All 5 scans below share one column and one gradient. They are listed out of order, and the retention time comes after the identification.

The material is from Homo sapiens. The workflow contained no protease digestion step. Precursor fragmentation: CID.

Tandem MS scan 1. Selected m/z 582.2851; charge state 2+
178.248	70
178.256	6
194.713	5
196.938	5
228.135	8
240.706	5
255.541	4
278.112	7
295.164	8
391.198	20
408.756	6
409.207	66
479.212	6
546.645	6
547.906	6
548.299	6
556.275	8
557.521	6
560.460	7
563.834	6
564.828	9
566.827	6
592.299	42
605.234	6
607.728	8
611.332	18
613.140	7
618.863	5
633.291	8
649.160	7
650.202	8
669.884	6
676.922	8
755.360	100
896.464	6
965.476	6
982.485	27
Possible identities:
1. TTEFLYNLY: 99%
Identified fragments: [(295.164, "y2"), (409.207, "y3"), (479.212, "b4"), (592.299, "b5"), (755.360, "b6"), (982.485, "b8"), (391.198, "y3-H2O"), (228.135, "int(NL)"), (278.112, "int(YN)")]
Elution time: 88.9 minutes

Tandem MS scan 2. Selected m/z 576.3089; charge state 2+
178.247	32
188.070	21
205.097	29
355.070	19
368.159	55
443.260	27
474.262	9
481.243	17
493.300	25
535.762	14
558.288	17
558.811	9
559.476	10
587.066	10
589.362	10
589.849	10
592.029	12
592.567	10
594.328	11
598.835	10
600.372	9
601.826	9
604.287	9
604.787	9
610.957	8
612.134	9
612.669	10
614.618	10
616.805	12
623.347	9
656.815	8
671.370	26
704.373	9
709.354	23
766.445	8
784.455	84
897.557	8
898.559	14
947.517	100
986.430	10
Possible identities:
1. GSKVADLLYW: 99%
Identified fragments: [(205.097, "y1"), (368.159, "y2"), (481.243, "y3"), (594.328, "y4"), (709.354, "y5"), (443.260, "b5"), (558.288, "b6"), (671.370, "b7"), (784.455, "b8"), (947.517, "b9"), (474.262, "b9^2"), (766.445, "b8-H2O")]
Elution time: 78.3 minutes

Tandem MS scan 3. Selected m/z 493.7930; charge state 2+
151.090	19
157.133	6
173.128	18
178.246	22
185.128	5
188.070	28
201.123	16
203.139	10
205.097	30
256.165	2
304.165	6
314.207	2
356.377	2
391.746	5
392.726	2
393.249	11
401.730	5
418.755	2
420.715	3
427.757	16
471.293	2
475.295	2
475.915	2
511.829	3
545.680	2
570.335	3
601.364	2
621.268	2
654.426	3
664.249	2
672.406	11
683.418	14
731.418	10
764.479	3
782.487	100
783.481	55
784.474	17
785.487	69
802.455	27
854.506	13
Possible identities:
1. ALAGTRLVW: 99%
Identified fragments: [(205.097, "y1"), (304.165, "y2"), (731.418, "y6"), (802.455, "y7"), (401.730, "y7^2"), (185.128, "b2"), (256.165, "b3"), (570.335, "b6"), (683.418, "b7"), (782.487, "b8"), (391.746, "b8^2"), (392.726, "y7-H2O^2"), (764.479, "b8-H2O"), (157.133, "a2")]
Elution time: 62.0 minutes

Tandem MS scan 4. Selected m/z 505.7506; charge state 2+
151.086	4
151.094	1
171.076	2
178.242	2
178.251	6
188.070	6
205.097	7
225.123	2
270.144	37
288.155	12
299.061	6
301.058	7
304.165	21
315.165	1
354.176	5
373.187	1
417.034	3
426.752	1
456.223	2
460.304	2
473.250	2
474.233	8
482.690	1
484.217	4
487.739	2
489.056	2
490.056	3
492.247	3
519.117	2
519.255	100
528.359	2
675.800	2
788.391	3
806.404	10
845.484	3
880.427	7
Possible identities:
1. SVQGFSTVW: 99%
Identified fragments: [(205.097, "y1"), (304.165, "y2"), (492.247, "y4"), (315.165, "b3"), (519.255, "b5"), (806.404, "b8"), (474.233, "y4-H2O"), (354.176, "b4-H2O"), (788.391, "b8-H2O"), (270.144, "int(STV-H2O)"), (288.155, "int(STV)")]
Elution time: 76.6 minutes

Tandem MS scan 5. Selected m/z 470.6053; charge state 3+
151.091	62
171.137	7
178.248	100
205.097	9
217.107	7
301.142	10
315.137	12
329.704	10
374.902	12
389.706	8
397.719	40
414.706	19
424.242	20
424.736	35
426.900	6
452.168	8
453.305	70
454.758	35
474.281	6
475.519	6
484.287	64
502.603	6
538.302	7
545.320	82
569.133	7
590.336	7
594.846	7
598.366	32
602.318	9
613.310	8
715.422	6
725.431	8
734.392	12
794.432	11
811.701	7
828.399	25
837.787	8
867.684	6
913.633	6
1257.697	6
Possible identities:
1. RIVDPNGLARLW: 99%
Identified fragments: [(205.097, "y1"), (474.281, "y3"), (545.320, "y4"), (329.704, "y5^2"), (715.422, "y6"), (484.287, "b4"), (734.392, "b7-H2O"), (424.242, "b8-H2O^2"), (424.736, "b8-NH3^2"), (538.302, "b10-NH3^2"), (594.846, "b11-NH3^2")]
Elution time: 70.8 minutes